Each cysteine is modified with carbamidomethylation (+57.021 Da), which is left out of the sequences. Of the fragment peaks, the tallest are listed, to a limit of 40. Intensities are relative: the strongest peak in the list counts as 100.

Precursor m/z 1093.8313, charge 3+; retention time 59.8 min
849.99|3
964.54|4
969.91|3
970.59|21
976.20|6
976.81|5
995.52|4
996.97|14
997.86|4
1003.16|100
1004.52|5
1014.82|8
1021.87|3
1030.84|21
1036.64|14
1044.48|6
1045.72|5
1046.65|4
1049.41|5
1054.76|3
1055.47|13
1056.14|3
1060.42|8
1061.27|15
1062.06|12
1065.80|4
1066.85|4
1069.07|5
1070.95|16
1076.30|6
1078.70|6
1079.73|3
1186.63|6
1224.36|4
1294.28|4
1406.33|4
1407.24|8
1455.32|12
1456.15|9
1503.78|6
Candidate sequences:
  GDTPPPETITDTNLET(+79.97)PSDTERQDQSVQK - less likely
  GDTPPPETITDTNLETPSDTERQDQS(+79.97)VQK - less likely
  GDTPPPETITDTNLETPS(+79.97)DTERQDQSVQK - less likely
  GDTPPPETITDTNLETPSDT(+79.97)ERQDQSVQK - less likely
The doubt is over which residue is modified.
Neutral mass: 3278.472 Da
Assignments (first sequence):
| m/z | ion |
|---|---|
| 1003.16 | y26+++ |
| 970.59 | y8-H2O+ or y25+++ |
| 1061.27 | p-H3PO4+++ |
| 1036.64 | y27+++ |
| 1455.32 | y25++ |
| 1078.70 | y18++ |
| 1186.63 | y20++ |
| 1406.33 | y25-H3PO4++ |
| 849.99 | y14++ |

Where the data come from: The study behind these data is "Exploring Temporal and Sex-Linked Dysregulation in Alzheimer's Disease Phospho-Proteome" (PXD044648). Sample: Mus musculus. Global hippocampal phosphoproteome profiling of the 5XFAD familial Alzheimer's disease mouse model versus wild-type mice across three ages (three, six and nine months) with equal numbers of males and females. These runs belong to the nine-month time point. Sample details: material: hippocampus; time: 9 months of age; extract: TiO2-enriched phosphopeptides. The sample was digested using trypsin. Instrument = LTQ Orbitrap Elite; fragmentation = CID. Expect fragment mass errors of up to 0.5 m/z.